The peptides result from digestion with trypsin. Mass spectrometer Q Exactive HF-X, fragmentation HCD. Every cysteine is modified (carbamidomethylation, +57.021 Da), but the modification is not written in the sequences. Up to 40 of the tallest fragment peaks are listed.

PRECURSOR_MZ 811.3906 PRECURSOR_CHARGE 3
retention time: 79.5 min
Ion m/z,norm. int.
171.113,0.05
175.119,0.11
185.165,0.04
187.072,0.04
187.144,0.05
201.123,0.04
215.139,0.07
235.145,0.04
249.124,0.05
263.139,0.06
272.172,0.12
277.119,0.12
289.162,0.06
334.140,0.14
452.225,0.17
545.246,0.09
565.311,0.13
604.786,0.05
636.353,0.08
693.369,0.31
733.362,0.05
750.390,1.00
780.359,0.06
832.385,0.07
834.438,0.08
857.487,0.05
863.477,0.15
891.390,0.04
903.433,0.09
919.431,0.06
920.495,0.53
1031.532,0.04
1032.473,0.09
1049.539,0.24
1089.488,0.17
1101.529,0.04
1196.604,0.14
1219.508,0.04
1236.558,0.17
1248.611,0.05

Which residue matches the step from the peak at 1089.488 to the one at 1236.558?
For a gap of 147.070, the match is phenylalanine (F), with residue mass 147.068.

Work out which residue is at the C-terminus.
R, arginine.

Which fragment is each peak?
175.119 [y1 +R], 289.162 [y2 +N], 452.225 [y3 +Y], 565.311 [y4 +I], 636.353 [y5 +A], 693.369 [y6 +G], 750.390 [y7 +G], 863.477 [y8 +L], 920.495 [y9 +G], 1049.539 [y10 +E], 1196.604 [y11 +F], 215.139 [b2 +LT], 832.385 [b7], 903.433 [b8 +A], 1032.473 [b9 +E], 1089.488 [b10 +G], 545.246 [b10++], 1236.558 [b11 +F], 733.362 [y7-NH3], 1031.532 [y10-H2O], 187.144 [a2], 171.113 [int GL], 187.072 [int EG], 249.124 [int FE-CO], 277.119 [int FE], 334.140 [int EGF]

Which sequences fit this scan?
{"LTMKDNEAEGFFEGLGGAIYNR": "secure"}

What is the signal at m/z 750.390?
m/z: 750.390 | Ion: y7 | Description: the last 7 residues (GGAIYNR), charge 1+

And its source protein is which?
Asn/thr-rich large protein family protein (Esi_0024_0055, D8LJ44), residues 204 to 225.

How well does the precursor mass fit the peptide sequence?
Calc. m/z 811.3899, error +0.9 ppm.

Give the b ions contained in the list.
b2, b7, b8, b9, b10 and b11.